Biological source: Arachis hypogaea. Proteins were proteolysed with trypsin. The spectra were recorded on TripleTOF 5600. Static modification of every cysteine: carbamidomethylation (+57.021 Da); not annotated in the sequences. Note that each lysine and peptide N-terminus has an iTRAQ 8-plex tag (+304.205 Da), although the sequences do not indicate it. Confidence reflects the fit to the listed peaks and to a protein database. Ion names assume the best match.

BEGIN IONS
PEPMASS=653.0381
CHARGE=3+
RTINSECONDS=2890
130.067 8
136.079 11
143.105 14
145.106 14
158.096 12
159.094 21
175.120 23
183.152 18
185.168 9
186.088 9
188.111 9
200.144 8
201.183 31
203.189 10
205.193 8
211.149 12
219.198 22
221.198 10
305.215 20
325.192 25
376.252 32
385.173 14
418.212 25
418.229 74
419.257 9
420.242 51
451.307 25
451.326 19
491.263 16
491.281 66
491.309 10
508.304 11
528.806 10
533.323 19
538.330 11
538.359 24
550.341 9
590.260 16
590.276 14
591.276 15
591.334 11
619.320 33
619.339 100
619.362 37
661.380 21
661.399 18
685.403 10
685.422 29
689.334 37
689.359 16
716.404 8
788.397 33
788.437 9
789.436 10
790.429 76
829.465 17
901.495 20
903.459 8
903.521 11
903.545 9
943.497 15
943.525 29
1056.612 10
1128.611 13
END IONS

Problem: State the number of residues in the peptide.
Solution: It contains 15 residues.

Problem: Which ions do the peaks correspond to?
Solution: 175.12: y_1; 418.21: y_3; 590.28: y_5; 689.33: y_6; 788.40: y_7; 901.50: y_8; 1128.61: y_10; 376.25: b_1; 491.28: b_2; 619.34: b_3; 716.40: b_4; 829.47: b_5; 943.53: b_6; 1056.61: b_7; 158.10: y_1-NH3; 661.38: y_12-NH3++; 591.33: a_3; 159.09: Imm-W; 305.22: cleaved tag

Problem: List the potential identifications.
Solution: ADQPLNILVVGDWGR [0.99]

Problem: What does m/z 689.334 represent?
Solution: It is y_6 at m/z 689.334: the last 6 residues (VGDWGR), charge 1+.

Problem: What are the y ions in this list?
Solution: y1, y3, y5, y6, y7, y8 and y10.

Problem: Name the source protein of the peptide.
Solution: Purple acid phosphatase (Ahy_B03g061944, A0A444ZSJ4), residues 52 to 66 (shared; other genes: 1).

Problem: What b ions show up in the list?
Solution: b1, b2, b3, b4, b5, b6 and b7.